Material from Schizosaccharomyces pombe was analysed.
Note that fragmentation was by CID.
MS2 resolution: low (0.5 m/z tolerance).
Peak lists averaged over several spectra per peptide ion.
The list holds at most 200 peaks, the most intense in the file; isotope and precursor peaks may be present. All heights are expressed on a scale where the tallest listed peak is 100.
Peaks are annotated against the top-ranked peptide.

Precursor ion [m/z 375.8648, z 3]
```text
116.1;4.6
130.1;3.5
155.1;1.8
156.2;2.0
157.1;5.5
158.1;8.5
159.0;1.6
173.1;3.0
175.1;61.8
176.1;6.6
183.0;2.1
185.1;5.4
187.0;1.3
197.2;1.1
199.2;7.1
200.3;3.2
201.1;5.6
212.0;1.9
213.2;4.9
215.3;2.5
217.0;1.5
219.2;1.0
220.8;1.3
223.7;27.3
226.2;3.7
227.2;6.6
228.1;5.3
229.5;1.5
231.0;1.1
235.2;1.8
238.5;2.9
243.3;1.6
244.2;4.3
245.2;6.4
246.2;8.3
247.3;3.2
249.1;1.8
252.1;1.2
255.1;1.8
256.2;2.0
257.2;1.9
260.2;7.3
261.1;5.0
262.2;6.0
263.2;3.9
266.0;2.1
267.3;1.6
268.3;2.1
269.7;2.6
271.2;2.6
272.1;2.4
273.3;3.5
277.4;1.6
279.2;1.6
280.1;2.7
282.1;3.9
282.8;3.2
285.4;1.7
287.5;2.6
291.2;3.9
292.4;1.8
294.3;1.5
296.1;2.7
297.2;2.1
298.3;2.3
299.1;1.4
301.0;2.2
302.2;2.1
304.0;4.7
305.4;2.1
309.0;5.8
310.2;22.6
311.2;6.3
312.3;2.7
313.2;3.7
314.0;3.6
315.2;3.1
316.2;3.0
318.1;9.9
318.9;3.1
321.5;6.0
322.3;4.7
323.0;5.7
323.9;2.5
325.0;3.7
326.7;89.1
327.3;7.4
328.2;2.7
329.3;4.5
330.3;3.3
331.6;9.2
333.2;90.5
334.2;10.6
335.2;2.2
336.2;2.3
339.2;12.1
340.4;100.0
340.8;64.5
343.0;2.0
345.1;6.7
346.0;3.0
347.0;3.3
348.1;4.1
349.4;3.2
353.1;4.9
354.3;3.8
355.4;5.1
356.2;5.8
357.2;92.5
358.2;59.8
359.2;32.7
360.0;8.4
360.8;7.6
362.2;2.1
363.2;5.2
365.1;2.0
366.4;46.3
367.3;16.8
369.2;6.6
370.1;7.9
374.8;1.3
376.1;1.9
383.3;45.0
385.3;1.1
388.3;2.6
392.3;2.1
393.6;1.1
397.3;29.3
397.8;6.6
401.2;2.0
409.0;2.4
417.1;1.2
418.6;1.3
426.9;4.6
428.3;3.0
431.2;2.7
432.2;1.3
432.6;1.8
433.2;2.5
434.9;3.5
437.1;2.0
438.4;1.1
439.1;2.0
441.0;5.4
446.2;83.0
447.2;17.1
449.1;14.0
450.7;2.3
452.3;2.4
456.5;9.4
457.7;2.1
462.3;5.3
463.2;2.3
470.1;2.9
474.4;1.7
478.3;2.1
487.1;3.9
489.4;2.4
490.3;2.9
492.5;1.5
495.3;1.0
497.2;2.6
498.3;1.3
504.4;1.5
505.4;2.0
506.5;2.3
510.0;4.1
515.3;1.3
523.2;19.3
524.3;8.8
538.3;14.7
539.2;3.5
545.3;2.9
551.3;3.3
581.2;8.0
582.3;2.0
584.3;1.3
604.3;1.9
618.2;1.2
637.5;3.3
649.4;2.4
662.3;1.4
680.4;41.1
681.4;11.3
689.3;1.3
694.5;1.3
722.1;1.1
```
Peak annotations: y1-NH3 at 158.1, y1 at 175.1, y4(2+) at 223.7, y2 at 246.2, b6-H2O(2+) at 331.6, y3 at 333.2, b6(2+) at 340.8, y6(2+) at 366.4, b7(2+) at 397.3, y4 at 446.2, y4 13C at 447.2, y5 at 545.3, b5 at 581.2, b5 13C at 582.3, b6 at 680.4, b6 13C at 681.4
Proposed peptide: AGHEWVISAR (99%)
PTMs: none; Molecular formula: C50H76N16O14; Calculated mass: 1124.5727 Da; Stretches of unproven order: A1-E4